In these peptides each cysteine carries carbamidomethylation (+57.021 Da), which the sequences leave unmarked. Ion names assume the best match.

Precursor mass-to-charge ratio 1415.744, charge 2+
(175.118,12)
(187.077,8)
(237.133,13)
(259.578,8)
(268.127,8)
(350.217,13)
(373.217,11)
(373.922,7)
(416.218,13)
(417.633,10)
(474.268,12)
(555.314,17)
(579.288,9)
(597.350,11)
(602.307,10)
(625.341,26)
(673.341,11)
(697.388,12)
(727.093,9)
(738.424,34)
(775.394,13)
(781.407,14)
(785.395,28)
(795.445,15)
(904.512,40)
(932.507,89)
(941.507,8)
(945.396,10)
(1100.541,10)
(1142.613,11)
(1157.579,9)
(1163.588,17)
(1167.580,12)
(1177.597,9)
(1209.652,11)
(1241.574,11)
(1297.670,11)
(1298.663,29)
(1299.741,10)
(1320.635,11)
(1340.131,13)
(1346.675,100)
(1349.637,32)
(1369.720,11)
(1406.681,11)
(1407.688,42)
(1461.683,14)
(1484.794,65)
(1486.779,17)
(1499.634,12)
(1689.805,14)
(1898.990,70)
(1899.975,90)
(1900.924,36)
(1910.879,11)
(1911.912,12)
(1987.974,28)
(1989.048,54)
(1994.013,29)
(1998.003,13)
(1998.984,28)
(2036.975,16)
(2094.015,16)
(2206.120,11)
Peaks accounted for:
m/z 1346.675: y12
m/z 932.507: b8
m/z 1898.990: y17
m/z 1484.794: b13
m/z 904.512: a8
m/z 738.424: b6
m/z 625.341: b5
m/z 795.445: b7
m/z 1461.683: y13
m/z 416.218: y4
m/z 237.133: b2
m/z 350.217: b3
m/z 175.118: y1
m/z 673.341: y6
m/z 2206.120: y20
m/z 1297.670: y23++
m/z 597.350: a5
m/z 602.307: y5
Match: VHLQFLGHPILNDPIYNSVAWGPSR (prob. 99%)
Modified residues: none
Calculated mass: 2829.4715 Da
Backbone bonds with an ion: 12 of 24
Protein match: Pseudouridylate synthase RPUSD2 (RPUSD2, Q8IZ73)
Observed mass: 2829.473 Da

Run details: Sample organism: Homo sapiens. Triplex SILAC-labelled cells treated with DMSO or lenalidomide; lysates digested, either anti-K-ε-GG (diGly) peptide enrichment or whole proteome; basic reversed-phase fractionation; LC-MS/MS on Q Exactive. Sample conditions: extract: whole proteome; method: triplex SILAC (light/medium/heavy), basic reversed-phase fractionation, Q Exactive; silac mix: light lenalidomide 1 uM, medium lenalidomide 10 uM, heavy DMSO; fraction: 10. Protein digestion was performed with trypsin. Fragmentation by HCD.